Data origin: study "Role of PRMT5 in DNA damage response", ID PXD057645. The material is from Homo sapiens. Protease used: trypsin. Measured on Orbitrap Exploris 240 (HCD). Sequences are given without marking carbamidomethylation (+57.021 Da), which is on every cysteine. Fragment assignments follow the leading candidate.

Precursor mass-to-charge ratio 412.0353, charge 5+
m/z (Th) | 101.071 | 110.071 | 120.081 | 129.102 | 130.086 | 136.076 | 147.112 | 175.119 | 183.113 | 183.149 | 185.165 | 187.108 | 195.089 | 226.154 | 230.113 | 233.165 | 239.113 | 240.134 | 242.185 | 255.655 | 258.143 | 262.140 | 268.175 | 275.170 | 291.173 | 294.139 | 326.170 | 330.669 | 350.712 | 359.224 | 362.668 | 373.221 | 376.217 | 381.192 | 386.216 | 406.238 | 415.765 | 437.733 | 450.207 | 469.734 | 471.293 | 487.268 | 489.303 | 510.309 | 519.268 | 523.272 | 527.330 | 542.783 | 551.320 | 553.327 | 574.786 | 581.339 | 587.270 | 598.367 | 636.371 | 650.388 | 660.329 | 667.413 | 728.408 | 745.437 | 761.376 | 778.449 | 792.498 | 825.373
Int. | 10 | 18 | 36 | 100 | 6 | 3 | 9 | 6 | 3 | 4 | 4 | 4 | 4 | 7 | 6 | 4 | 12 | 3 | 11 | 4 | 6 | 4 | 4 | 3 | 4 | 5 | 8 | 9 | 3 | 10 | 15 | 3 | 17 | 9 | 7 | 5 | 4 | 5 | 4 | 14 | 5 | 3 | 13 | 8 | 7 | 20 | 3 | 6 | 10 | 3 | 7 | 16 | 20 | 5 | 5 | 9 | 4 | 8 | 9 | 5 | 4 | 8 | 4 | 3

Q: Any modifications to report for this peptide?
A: Modified: yes (oxidation on M15).

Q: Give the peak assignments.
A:
mz,ion
175.119,y1 +R
450.207,y3 +M[Oxidation]Q
587.270,y4 +H
294.139,y4 2+
362.668,y5 2+ +H
825.373,y6 +T
469.734,y7 2+ +I
519.268,y8 2+ +V
242.185,b2 +LK
792.498,b7
386.216,y3-CH4SO
523.272,y4-CH4SO
262.140,y4-CH4SO 2+
660.329,y5-CH4SO
330.669,y5-CH4SO 2+
761.376,y6-CH4SO
437.733,y7-CH4SO 2+
487.268,y8-CH4SO 2+
574.786,y9-NH3 2+
326.170,internal-PID
551.320,internal-PKPID
650.388,internal-PKPIDV
101.071,imm Q
110.071,imm H

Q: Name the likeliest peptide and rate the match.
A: LKPKPIDVQVITHHM[Oxidation]QR, 0.99

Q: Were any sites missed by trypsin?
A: None were missed.

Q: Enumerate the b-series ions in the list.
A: b2 and b7.